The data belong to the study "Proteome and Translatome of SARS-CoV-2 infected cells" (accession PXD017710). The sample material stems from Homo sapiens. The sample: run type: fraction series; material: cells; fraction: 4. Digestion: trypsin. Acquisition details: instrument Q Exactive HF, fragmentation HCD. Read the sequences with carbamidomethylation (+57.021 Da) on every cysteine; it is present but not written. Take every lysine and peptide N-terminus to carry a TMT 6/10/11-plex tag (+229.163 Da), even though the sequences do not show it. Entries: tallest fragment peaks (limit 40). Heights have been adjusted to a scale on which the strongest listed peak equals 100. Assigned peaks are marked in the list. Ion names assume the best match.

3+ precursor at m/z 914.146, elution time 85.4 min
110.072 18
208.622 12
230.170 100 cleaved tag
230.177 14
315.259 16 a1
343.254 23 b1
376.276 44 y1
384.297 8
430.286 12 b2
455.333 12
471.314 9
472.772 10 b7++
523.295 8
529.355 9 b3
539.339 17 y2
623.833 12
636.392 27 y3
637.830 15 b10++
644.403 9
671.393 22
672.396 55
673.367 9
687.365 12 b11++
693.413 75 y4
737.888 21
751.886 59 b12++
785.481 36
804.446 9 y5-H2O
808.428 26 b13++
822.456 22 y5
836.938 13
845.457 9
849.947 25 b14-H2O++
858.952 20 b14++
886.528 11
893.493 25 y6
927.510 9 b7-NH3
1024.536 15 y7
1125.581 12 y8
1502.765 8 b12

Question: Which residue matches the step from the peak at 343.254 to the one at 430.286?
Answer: The peaks are 87.032 apart, matching serine (S) with residue mass 87.032.

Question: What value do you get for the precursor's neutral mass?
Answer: 2739.416 Da, which is the difference m/z − 1.00728 multiplied by 3.

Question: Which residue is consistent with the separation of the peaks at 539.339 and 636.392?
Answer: Between the peaks lies a gap of 97.053, matching proline (P), for which the residue mass is 97.053.

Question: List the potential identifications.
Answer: LSVSGRDENSVELTMAEGPYK (near certain, 99%)

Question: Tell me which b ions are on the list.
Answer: b1, b2, b3, b7, b10, b11, b12, b13 and b14.

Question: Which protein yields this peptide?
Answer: Neutral alpha-glucosidase AB (GANAB, Q14697), residues 128 to 148.